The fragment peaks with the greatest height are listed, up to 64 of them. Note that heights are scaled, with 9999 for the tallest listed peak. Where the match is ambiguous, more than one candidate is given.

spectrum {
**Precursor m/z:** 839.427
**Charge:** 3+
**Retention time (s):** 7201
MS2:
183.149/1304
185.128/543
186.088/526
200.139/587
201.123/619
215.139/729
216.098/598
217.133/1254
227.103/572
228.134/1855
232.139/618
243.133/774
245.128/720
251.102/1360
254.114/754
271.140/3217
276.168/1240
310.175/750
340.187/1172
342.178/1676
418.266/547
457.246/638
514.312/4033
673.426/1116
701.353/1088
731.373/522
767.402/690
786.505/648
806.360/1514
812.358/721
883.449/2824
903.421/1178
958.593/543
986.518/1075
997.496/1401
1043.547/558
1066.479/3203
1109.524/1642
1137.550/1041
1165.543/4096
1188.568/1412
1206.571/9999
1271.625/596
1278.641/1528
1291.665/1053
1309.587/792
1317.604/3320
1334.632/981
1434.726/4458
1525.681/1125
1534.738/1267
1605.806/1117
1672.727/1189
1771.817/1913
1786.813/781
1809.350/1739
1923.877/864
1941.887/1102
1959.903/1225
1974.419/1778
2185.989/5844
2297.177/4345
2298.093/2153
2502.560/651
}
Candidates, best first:
  LREYDEPYVLLQNPESLFYK (confidence 0.90)
Modifications: none
Molecular formula: C118H174N26O35
Backbone bonds with an ion: 9 of 19
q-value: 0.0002
Protein match: ATP-binding cassette subfamily C member 4 (Abcc4, F1M3J4)
Species: Rattus norvegicus
Order not fixed by the main ion series: L1-E6, L11-Q12, P14-L17, Y19-K20
Fragment annotation: [(310.175, "y(2)"), (457.246, "y(3)"), (806.360, "b(6)"), (883.449, "y(7)"), (903.421, "b(7)"), (997.496, "y(8)"), (1066.479, "b(8)"), (1137.550, "a(9)"), (1165.543, "b(9)"), (1278.641, "b(10)")]

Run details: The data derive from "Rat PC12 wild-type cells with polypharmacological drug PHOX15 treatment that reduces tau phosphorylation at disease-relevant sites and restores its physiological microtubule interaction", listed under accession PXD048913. Organism of origin: Rattus norvegicus. Cleaved with trypsin. MS used: Q Exactive.